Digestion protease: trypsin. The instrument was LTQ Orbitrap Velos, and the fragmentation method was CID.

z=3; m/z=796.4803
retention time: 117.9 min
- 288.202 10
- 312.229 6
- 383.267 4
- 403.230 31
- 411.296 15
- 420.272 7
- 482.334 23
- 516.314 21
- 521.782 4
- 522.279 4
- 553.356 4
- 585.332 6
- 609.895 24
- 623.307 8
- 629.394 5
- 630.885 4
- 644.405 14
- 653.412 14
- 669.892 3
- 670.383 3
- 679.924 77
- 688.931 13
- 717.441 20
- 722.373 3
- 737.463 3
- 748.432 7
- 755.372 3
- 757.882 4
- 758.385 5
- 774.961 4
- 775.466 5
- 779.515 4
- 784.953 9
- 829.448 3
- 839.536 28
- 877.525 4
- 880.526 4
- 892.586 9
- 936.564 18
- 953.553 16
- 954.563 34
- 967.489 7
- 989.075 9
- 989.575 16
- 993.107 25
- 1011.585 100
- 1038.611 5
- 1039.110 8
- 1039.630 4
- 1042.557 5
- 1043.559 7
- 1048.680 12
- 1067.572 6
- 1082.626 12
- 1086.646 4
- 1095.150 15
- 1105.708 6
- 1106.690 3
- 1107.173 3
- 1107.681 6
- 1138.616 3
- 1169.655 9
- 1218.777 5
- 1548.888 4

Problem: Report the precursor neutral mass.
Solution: From (m/z − 1.00728) × 3 we get 2386.419 Da.

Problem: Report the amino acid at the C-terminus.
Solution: The residue is arginine (R).

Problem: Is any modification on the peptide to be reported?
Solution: No modification to report.

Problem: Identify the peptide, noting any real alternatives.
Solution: VVLVAPSLLGVGLSAGDPLLIDLR
Estimated confidence: confident, 99%

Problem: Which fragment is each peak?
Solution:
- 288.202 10 y2
- 312.229 6 b3
- 383.267 4 internal VLVA
- 403.230 31 y3
- 411.296 15 b4
- 420.272 7 y7 2+
- 482.334 23 b5
- 516.314 21 y4
- 521.782 4 n/a
- 522.279 4 n/a
- 553.356 4 n/a
- 585.332 6 y11 2+
- 609.895 24 n/a
- 623.307 8 n/a
- 629.394 5 y5
- 630.885 4 n/a
- 644.405 14 n/a
- 653.412 14 n/a
- 669.892 3 n/a
- 670.383 3 y13 2+
- 679.924 77 n/a
- 688.931 13 n/a
- 717.441 20 n/a
- 722.373 3 n/a
- 737.463 3 n/a
- 748.432 7 y15 2+
- 755.372 3 n/a
- 757.882 4 n/a
- 758.385 5 n/a
- 774.961 4 n/a
- 775.466 5 n/a
- 779.515 4 n/a
- 784.953 9 n/a
- 829.448 3 n/a
- 839.536 28 y7
- 877.525 4 n/a
- 880.526 4 n/a
- 892.586 9 b9
- 936.564 18 n/a
- 953.553 16 y19 2+
- 954.563 34 y8
- 967.489 7 n/a
- 989.075 9 y20 2+
- 989.575 16 y20 2+ isotope
- 993.107 25 n/a
- 1011.585 100 y9
- 1038.611 5 y21 2+
- 1039.110 8 y21 2+ isotope
- 1039.630 4 n/a
- 1042.557 5 n/a
- 1043.559 7 n/a
- 1048.680 12 b11
- 1067.572 6 n/a
- 1082.626 12 y10
- 1086.646 4 y22-NH3 2+
- 1095.150 15 y22 2+
- 1105.708 6 b12
- 1106.690 3 n/a
- 1107.173 3 n/a
- 1107.681 6 n/a
- 1138.616 3 n/a
- 1169.655 9 y11
- 1218.777 5 b13
- 1548.888 4 b17